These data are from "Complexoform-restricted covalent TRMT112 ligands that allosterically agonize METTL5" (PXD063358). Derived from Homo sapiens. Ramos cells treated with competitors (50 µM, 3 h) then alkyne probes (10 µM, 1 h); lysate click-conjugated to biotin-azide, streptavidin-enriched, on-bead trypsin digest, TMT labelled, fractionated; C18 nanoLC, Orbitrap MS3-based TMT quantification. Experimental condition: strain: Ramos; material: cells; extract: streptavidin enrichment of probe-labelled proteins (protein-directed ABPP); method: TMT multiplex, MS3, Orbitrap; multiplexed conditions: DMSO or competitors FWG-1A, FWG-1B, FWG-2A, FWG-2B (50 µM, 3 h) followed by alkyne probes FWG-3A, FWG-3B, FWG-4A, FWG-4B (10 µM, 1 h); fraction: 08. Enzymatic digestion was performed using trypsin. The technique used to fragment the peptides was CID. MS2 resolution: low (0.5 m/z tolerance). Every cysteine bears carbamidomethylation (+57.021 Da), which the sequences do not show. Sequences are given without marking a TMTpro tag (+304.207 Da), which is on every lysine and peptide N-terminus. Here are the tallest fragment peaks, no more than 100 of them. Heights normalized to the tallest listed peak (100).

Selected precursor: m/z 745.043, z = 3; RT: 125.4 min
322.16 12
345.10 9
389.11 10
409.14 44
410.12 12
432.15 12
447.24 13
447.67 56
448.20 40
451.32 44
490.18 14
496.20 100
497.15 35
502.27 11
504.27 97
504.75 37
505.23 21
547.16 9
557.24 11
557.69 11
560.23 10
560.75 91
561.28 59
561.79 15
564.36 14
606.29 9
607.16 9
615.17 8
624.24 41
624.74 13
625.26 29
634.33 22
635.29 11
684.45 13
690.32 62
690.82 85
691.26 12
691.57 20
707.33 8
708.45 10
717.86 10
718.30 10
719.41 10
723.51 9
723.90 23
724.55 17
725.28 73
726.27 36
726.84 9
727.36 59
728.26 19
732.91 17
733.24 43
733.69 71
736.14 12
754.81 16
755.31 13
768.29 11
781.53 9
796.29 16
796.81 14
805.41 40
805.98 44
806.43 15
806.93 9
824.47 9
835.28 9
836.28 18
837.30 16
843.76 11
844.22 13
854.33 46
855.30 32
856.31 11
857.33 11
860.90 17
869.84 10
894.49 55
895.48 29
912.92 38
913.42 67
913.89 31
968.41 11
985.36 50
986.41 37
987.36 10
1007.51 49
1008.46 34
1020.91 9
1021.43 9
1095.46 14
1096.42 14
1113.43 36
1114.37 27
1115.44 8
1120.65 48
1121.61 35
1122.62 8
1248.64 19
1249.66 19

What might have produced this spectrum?
SELLM(ox)IIQMETQSSM(ox)R
Confidence in the match: 99%
Alternatives: nothing close

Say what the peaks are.
322.16 (y2), 409.14 (y3), 410.12 (y3 isotope), 496.20 (y4), 497.15 (y4 isotope), 557.24 (y9++), 606.29 (a3 or y5-H2O), 624.24 (y5), 624.74 (b8++), 634.33 (b3), 635.29 (b3 isotope), 690.82 (b9++), 725.28 (y6), 726.27 (y6 isotope), 754.81 (b10++), 805.41 (b11++), 836.28 (y7-H2O), 854.33 (y7), 855.30 (y7 isotope), 894.49 (b5), 895.48 (b5 isotope), 913.42 (b13++), 985.36 (y8), 986.41 (y8 isotope), 1007.51 (b6), 1008.46 (b6 isotope), 1113.43 (y9), 1114.37 (y9 isotope), 1120.65 (b7), 1121.61 (b7 isotope), 1248.64 (b8)

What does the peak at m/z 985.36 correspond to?
It is y8 at m/z 985.36: the last 8 residues (METQSSMR), charge 1+.

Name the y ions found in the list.
y2, y3, y4, y5, y6, y7, y8 and y9.

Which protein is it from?
Importin-5 (IPO5, O00410), residues 91 to 106.